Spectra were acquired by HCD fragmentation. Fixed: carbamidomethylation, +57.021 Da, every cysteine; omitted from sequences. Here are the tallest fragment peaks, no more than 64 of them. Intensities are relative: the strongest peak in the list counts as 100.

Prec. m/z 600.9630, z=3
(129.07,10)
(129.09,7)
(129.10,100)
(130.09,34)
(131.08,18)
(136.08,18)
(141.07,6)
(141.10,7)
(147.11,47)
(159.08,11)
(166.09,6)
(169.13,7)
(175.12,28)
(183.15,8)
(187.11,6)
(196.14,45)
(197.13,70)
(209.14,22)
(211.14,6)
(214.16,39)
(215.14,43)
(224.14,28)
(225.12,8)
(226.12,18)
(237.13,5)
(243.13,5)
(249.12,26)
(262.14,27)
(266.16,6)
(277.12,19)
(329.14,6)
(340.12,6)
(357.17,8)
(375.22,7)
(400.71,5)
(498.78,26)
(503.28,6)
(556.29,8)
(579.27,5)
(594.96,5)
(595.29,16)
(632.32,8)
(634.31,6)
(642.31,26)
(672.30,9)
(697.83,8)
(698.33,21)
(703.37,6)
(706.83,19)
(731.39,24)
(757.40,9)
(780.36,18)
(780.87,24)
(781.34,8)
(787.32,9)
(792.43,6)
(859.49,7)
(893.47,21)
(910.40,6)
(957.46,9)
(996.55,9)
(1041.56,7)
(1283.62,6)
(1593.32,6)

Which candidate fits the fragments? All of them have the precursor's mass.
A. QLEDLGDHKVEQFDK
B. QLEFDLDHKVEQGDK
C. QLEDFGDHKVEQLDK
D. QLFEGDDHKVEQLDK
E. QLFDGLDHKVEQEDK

D, which is QLFEGDDHKVEQLDK. For the b and y ions, the match counts are 4 for A, 5 for B, 11 for C, 14 for D and 4 for E.

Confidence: confident
Fragment ions: 147.11 is y1 | 262.14 is y2 | 375.22 is y3 | 503.28 is y4 | 632.32 is y5 | 731.39 is y6 | 859.49 is y7 | 996.55 is y8 | 498.78 is y8²⁺ | 556.29 is y9²⁺ | 1283.62 is y11 | 642.31 is y11²⁺ | 706.83 is y12²⁺ | 780.36 is y13²⁺ | 129.10 is y1-H2O | 130.09 is y1-NH3 | 697.83 is y12-H2O²⁺ | 224.14 is b2-H2O | 225.12 is b2-NH3 | 672.30 is b6-H2O | 787.32 is b7-H2O | 214.16 is a2 | 594.96 is precursor-H2O³⁺ | 595.29 is precursor-NH3³⁺ | 357.17 is internal VEQ